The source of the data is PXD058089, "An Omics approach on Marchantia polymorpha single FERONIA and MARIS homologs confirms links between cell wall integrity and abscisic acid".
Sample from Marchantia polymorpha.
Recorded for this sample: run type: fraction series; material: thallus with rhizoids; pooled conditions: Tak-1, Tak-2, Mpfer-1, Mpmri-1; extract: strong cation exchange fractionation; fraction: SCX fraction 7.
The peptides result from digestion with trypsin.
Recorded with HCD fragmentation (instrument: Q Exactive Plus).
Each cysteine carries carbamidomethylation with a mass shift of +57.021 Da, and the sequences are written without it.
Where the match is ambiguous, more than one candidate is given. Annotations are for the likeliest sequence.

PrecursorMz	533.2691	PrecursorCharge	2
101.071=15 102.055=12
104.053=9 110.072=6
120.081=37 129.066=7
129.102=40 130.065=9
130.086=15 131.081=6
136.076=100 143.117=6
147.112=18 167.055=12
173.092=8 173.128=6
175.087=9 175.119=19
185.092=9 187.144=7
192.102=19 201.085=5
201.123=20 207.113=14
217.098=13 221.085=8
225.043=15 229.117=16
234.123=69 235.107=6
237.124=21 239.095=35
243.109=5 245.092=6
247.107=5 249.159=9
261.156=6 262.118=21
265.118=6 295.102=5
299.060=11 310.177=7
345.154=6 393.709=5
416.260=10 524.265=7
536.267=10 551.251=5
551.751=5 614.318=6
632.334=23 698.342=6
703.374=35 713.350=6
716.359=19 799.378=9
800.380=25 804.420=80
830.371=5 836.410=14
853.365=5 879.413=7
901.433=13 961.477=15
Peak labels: 101.071 is imm. Q; 102.055 is imm. E; 120.081 is imm. F; 175.119 is y1; 234.123 is a2; 245.092 is b2-NH3; 262.118 is b2; 345.154 is b3-H2O; 393.709 is y7-H2O 2+; 416.260 is y3; 524.265 is parent-H2O 2+; 614.318 is y5-H2O; 632.334 is y5; 703.374 is y6; 804.420 is y7
Shortlist:
1) NFTASEIQR [0.99]
PTMs: none
Monoisotopic mass: 1064.5251 Da
Precursor error: -1.3 ppm
Bond coverage: 5 of 8
Source protein: Protein kinase domain-containing protein (AXG93_812s1010, A0A176W079)
Protein's organism: Marchantia polymorpha
Precursor neutral mass: 1064.524 Da